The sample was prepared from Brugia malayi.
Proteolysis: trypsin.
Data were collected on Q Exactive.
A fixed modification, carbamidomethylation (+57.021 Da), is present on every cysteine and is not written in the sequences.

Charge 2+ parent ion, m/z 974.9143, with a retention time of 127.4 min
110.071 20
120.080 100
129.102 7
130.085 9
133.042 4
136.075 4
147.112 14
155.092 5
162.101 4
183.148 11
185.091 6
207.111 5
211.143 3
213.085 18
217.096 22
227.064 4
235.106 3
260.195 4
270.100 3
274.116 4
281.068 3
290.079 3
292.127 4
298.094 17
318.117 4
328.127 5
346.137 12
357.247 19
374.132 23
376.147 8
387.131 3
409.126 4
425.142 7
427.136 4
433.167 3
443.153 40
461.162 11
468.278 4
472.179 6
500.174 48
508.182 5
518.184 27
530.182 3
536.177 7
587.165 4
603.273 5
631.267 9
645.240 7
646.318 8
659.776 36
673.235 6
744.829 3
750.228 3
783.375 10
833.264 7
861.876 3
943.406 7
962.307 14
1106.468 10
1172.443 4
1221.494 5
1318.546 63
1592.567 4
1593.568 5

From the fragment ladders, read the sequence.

The precursor appears at m/z 974.9143 with charge 2+; its neutral mass is 1947.814 Da.

The y series is read from the C-terminus and starts from water plus a proton (19.018):
y1 147.112: +128.094 = K
y2 260.195: +113.083 = L/I
y3 357.247: +97.052 = P
y5 646.318: +289.071 = a gap, perhaps C(+57.02) + E
y6 783.375: +137.057 = H
y7 943.406: +160.031 = C(+57.02)
y8 1106.468: +163.062 = Y
y9 1221.494: +115.026 = D
y10 1318.546: +97.052 = P
Difference between MH+ and the last y ion: 630.28 = a gap that this step does not resolve

b ions: N-terminus first, starting mass one proton (1.007):
b 227.064: +226.057 = a gap that this step does not resolve
b 374.132: +147.068 = F
b 461.162: +87.030 = S
b 518.184: +57.022 = G
b 631.267: +113.083 = L/I
b 1592.567: +961.300 = a gap that this step does not resolve
End of the b ladder to MH+ - H2O: 338.24 = a gap that this step does not resolve

From these steps alone: [226.057 Da]FSGLPDYCH[289.071 Da]PLK. L is written for L/I.

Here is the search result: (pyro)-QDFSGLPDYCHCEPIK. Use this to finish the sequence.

- (pyro)-QD: calculated 226.059, observed 226.057
- C(cam)E: calculated 289.073, observed 289.071
Whole peptide: calculated 1947.813 Da, measured 1947.814.

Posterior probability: 99%
Fragment assignments:
mz,ion
110.071,imm(H)
120.080,imm(F)
129.102,y1-H2O+
130.085,y1-NH3+
133.042,imm(C(cam))
136.075,imm(Y)
147.112,y1+
183.148,internal LP-CO
185.091,internal PD-CO
207.111,internal FS-CO
211.143,internal LP
213.085,internal PD
217.096,internal FS-H2O
227.064,b2+
235.106,internal FS
260.195,y2+
270.100,internal CH-CO
274.116,internal FSG-H2O
290.079,internal CE
292.127,internal FSG
298.094,internal CH
346.137,a3+
357.247,y3+
374.132,b3+
376.147,internal PDY
387.131,internal CEP
409.126,internal HCE-H2O
427.136,internal HCE
433.167,a4+
443.153,b4-H2O+
461.162,b4+
468.278,y4-H2O+
500.174,b5-H2O+
518.184,b5+
536.177,internal PDYC
587.165,internal CHCE
603.273,a6+
631.267,b6+
646.318,y5+
659.776,y10++
673.235,internal PDYCH
744.829,y12++
783.375,y6+
833.264,internal PDYCHC
861.876,y14++
943.406,y7+
1106.468,y8+
1221.494,y9+
1318.546,y10+
1592.567,b13+
1593.568,b13+ isotope